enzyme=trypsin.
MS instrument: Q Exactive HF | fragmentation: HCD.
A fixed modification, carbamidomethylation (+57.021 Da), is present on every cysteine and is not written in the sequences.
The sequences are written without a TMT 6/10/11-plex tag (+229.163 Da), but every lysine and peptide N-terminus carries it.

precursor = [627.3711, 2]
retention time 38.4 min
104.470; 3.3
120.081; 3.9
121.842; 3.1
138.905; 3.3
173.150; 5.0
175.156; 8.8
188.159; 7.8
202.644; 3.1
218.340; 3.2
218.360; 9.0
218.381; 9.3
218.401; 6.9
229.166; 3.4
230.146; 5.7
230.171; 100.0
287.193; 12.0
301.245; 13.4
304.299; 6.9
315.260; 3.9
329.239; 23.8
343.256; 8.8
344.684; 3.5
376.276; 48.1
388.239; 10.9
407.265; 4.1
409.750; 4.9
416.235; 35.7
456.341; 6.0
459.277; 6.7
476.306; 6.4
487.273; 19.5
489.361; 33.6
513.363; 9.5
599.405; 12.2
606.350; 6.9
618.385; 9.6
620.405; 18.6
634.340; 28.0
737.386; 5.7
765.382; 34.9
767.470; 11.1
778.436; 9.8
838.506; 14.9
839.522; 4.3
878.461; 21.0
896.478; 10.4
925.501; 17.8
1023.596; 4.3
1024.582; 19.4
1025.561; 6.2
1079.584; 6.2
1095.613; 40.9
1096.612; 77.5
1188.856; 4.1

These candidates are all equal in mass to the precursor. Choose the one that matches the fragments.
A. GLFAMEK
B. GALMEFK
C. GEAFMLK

Which one? C, GEAFMLK. Count of matched b and y ions: 4 for A, 3 for B and 11 for C.

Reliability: secure, 99%
Assigned peaks: Imm-F (120.081); intact tag (230.171); b1 (287.193); y1 (376.276); a2 (388.239); b2 (416.235); a3 (459.277); b3 (487.273); y2 (489.361); a4 (606.350); y3 (620.405); b4 (634.340); a5 (737.386); b5 (765.382); y4 (767.470); y5 (838.506); b6 (878.461)